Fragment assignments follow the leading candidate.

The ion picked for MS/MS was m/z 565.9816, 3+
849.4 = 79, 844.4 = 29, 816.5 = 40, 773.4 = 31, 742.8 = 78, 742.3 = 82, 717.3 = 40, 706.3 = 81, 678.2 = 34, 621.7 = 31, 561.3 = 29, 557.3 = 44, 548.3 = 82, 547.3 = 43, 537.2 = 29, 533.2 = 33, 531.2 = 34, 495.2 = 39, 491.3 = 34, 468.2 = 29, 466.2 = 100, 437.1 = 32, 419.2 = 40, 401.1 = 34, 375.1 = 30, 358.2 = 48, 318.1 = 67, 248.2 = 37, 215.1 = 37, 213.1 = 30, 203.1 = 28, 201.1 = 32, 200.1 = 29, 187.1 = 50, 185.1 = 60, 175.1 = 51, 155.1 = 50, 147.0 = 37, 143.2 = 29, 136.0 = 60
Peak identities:
175.1  y1
531.2  y4
773.4  y6
844.4  y7
491.3  y8^2+
548.3  y9^2+
621.7  y10^2+
678.2  y11^2+
742.3  y12^2+
213.1  b2
185.1  a2
Rank 1: LVKLFNHANQEVQR
Match probability: 0.99
Molecular formula: C75H122N24O21; Precursor mass error: +0.8 ppm; Backbone bonds with an ion: 9 of 13; Species: Homo sapiens

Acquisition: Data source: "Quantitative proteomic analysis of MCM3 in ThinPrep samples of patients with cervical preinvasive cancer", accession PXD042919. Source organism: Homo sapiens. The sample: material: cervical cytology cells (ThinPrep liquid-based sample); method: Orbitrap Fusion Lumos, DDA. Protein cleavage by trypsin. Fragment tolerance: 0.5 m/z.